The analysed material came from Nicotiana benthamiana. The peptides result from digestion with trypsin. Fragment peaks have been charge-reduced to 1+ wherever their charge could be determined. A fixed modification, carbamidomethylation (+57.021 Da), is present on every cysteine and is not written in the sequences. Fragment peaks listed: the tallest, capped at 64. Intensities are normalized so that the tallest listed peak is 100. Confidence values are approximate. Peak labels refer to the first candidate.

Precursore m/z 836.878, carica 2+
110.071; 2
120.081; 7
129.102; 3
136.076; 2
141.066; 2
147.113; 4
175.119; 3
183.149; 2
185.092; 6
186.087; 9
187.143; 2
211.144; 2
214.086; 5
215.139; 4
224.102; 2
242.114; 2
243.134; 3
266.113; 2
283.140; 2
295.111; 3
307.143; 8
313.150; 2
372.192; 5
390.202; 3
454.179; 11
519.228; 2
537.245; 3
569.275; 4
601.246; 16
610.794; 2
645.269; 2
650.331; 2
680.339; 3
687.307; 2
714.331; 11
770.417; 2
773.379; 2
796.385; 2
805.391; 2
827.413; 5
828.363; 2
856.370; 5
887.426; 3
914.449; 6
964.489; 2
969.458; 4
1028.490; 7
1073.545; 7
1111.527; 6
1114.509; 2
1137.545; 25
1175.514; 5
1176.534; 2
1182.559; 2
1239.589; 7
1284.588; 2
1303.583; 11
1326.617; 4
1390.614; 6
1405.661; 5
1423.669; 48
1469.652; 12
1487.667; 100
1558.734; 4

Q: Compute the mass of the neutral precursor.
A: 1671.741 Da; that is (m/z − 1.00728) times 2.

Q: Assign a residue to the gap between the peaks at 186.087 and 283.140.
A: The residue matching the gap of 97.053 is proline (P), residue mass 97.053.

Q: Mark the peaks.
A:
120.081	F immonium
129.102	y_1-H2O
147.113	y_1
185.092	PS internal
186.087	b_2
224.102	PSG-H2O internal
242.114	PSG internal
266.113	b_3-NH3
283.140	b_3
295.111	FM[Oxidation] internal
307.143	y_2
313.150	PSGA internal
454.179	y_3
537.245	y_4-CH4SO
601.246	y_4
645.269	b_7
650.331	y_5-CH4SO
714.331	y_5
827.413	y_6
828.363	p-NH3²⁺
914.449	y_7
964.489	y_8-CH4SO
1028.490	y_8
1111.527	y_9-CH4SO
1182.559	y_10-CH4SO
1239.589	y_11-CH4SO
1303.583	y_11
1326.617	y_12-CH4SO
1390.614	y_12
1423.669	y_13-CH4SO
1469.652	y_13-H2O
1487.667	y_13

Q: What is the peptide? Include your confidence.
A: ANPSGAM[Oxidation]NSLLFM[Oxidation]CK
Estimated probability: 99%